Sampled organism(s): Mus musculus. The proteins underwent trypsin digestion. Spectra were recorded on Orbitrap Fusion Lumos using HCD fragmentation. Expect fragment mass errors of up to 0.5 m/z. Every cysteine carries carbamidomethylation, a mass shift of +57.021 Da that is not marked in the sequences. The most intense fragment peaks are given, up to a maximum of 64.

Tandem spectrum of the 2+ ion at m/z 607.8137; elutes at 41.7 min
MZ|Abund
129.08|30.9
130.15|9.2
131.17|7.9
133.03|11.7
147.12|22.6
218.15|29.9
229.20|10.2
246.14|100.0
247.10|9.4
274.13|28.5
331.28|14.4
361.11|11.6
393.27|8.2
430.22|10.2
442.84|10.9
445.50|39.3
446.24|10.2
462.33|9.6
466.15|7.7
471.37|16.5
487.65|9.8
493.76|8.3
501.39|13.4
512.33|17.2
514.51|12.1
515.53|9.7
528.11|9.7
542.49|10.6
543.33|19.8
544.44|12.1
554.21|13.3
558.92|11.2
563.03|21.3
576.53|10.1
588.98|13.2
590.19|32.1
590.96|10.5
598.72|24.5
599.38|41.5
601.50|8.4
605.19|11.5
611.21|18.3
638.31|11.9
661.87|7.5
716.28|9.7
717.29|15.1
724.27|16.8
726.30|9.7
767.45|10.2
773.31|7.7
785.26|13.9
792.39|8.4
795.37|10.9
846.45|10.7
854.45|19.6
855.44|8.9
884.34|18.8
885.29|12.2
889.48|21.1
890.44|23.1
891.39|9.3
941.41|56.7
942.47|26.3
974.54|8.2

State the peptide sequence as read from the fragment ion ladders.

The 2+ precursor at m/z 607.8137 corresponds to a neutral mass of 1213.613 Da.

Reading from the C-terminal end, the y series starts at water plus a proton (19.018):
y1 147.12: +128.10 = K/Q
y2 218.15: +71.03 = A
y3 331.28: +113.13 = L/I
y5 501.39: +170.11 = a gap that fits A + V, or G + L/I (order open)
y6 638.31: +136.92 = H
y7 767.45: +129.14 = E
y8 854.45: +87.00 = S
y9 941.41: +86.96 = S
What is left from the last y ion to MH+: 273.21 = a gap that fits C(+57.02) + L/I, or S + W (order open)

b series, reading in from the N-terminus, initial value a proton (1.007):
b2 274.13: +273.12 = a gap that fits C(+57.02) + L/I, or S + W (order open)
b3 361.11: +86.98 = S
b? 785.26: +424.15 = an unresolved gap
b? 884.34: +99.08 = V
Between the last b ion and the whole peptide (MH+ - H2O): 312.27 = maybe R + R

Given the precursor mass, the b ion at 785.26 and the y ion at 501.39 break bonds that are 71.02 apart: A

These singly charged ions give only part of the sequence: [273.12 Da]SSEHAVLA(K/Q). Each L may be isoleucine.

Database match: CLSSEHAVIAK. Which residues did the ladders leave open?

273.12 Da is C(cam)L, whose residues add up to 273.115.
The peptide's calculated mass is 1213.613 Da.

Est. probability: 0.99
Interpreted peaks:
  246.14 a2
  941.41 y9
  129.08 y1-18
  218.15 y2
  274.13 b2
  942.47 y9 iso1
  598.72 parent-18^2
  147.12 y1
  854.45 y8
  884.34 b8
  471.37 y9^2
  331.28 y3
  785.26 b7
  501.39 y5
  885.29 b8 iso1
  638.31 y6
  133.03 a1
  361.11 b3
  767.45 y7
  430.22 y4 or b4-18
  855.44 y8 iso1